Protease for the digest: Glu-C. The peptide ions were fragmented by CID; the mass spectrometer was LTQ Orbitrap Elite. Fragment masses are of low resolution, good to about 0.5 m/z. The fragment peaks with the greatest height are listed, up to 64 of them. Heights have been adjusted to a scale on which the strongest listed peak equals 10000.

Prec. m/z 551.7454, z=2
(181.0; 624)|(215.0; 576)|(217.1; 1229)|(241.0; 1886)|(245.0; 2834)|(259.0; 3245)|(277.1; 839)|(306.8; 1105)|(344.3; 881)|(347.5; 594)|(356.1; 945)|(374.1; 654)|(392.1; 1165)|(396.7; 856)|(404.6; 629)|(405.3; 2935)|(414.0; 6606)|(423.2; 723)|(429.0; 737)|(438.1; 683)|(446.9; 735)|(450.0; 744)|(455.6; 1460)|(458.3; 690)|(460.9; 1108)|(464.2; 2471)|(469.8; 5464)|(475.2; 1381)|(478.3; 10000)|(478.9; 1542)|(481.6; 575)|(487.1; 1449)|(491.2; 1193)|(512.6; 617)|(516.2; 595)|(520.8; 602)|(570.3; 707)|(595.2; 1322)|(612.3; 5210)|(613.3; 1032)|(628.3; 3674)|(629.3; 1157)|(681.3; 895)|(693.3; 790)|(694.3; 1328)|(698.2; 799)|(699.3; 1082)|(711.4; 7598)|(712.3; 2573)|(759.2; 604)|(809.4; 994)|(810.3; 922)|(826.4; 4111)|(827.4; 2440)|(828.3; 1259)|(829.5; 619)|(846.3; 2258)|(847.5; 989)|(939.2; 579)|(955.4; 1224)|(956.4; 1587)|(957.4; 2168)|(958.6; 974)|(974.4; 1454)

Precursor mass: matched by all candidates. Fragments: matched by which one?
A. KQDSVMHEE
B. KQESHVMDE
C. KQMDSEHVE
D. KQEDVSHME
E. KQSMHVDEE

Option E, KQSMHVDEE.

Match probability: 0.99
Interpreted peaks: 277.1 [y2]; 392.1 [y3]; 491.2 [y4]; 628.3 [y5]; 759.2 [y6]; 846.3 [y7]; 974.4 [y8]; 344.3 [b3]; 475.2 [b4]; 612.3 [b5]; 306.8 [b5^2]; 711.4 [b6]; 826.4 [b7]; 414.0 [b7^2]; 955.4 [b8]; 478.3 [b8^2]; 374.1 [y3-H2O]; 956.4 [y8-H2O]; 957.4 [y8-NH3]; 458.3 [b4-NH3]; 595.2 [b5-NH3]; 693.3 [b6-H2O]; 694.3 [b6-NH3]; 809.4 [b7-NH3]; 613.3 [b5+i]; 629.3 [y5+i]; 712.3 [b6+i]; 827.4 [b7+i]; 847.5 [y7+i]